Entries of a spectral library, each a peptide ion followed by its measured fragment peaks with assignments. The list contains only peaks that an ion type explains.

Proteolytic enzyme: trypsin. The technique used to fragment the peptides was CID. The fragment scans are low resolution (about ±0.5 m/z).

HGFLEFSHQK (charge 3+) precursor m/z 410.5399
120.11 = 19 "imm(F)"
250.23 = 13 "y4^2"
257.12 = 11 "y2-18"
258.21 = 19 "y2-17"
275.19 = 13 "y2"
323.95 = 100 "y5^2"
455.27 = 86 "b4"
456.26 = 14 "b4 iso1"
469.31 = 16 "b8-18^2"
478.14 = 14 "b8^2"
482.28 = 10 "y4-17"
499.18 = 74 "y4"
500.28 = 25 "y4 iso1"
542.44 = 25 "b9^2"
546.93 = 34 "y9^2"
584.21 = 94 "b5"
585.25 = 27 "b5 iso1"
646.31 = 54 "y5"
647.29 = 17 "y5 iso1"
Probability: 0.99

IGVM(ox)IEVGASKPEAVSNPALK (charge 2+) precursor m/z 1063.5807
428.36 = 23 "y4"
629.32 = 24 "y6"
725.60 = 9 "y15-18^2"
728.52 = 13 "y7"
734.70 = 13 "y15^2"
758.50 = 10 "b7"
799.40 = 23 "y8 or y16^2"
855.64 = 9 "y17^2"
973.44 = 9 "b10"
1135.61 = 19 "y11-18"
1136.61 = 37 "y11-17"
1137.65 = 21 "y11-17 iso1"
1153.71 = 22 "y11"
1222.71 = 9 "y12-18"
1240.73 = 46 "y12"
1241.76 = 26 "y12 iso1"
1311.81 = 35 "y13"
1312.83 = 9 "y13 iso1"
1368.83 = 100 "y14"
1369.81 = 53 "y14 iso1"
1467.84 = 39 "y15"
1468.86 = 22 "y15 iso1"
1597.04 = 23 "y16"
1597.94 = 16 "y16 iso1"
1698.88 = 15 "b17"
Probability: 0.98